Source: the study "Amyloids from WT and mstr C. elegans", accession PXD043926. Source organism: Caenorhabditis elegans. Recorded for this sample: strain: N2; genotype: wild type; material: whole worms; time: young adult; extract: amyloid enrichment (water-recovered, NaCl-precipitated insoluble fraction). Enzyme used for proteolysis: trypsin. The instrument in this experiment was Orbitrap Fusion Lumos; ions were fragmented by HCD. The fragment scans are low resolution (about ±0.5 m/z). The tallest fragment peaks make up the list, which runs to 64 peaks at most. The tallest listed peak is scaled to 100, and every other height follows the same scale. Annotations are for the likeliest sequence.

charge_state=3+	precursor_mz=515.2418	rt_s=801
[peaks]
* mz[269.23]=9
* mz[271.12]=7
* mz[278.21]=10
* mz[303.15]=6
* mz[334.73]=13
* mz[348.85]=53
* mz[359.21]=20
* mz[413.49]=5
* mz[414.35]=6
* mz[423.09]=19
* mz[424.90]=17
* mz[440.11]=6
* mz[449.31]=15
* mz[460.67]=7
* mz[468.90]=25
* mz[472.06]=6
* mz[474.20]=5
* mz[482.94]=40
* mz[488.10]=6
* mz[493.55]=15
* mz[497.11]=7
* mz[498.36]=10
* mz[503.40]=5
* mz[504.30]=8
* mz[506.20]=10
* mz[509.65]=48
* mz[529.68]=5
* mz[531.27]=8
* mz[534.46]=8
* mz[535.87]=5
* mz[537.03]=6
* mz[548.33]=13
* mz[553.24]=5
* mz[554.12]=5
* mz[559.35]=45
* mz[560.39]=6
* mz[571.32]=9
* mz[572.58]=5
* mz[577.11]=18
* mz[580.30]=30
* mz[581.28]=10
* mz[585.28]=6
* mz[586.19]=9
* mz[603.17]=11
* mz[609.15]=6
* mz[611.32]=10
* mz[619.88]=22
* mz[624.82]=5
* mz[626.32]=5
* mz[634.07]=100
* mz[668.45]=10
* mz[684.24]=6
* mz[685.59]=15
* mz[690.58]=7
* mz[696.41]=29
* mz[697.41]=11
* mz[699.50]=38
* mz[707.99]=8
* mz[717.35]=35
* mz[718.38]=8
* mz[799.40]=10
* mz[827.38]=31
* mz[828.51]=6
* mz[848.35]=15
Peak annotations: y2 278.21 | b6^2 348.85 | y6^2 359.21 | b7^2 414.35 | y7^2 424.90 | y4 449.31 | b8^2 482.94 | y8^2 493.55 | p-H2O^3 509.65 | b9^2 548.33 | b5 559.35 | b5 iso1 560.39 | b10^2 577.11 | y5 580.30 | y5 iso1 581.28 | b11^2 634.07 | b6 696.41 | b6 iso1 697.41 | b12^2 699.50 | y6 717.35 | y6 iso1 718.38 | b7 827.38 | b7 iso1 828.51 | y7 848.35
Match: RLMSAHMHMGNMK - secure, 99%
Error: -0.3 ppm | Explained intensity: 64% | Cleavages seen: 8 of 12 | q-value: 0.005 | Precursor neutral mass: 1542.704 Da | Termini: one end was not made by the enzyme | Order not shown by the fragments: R1-A5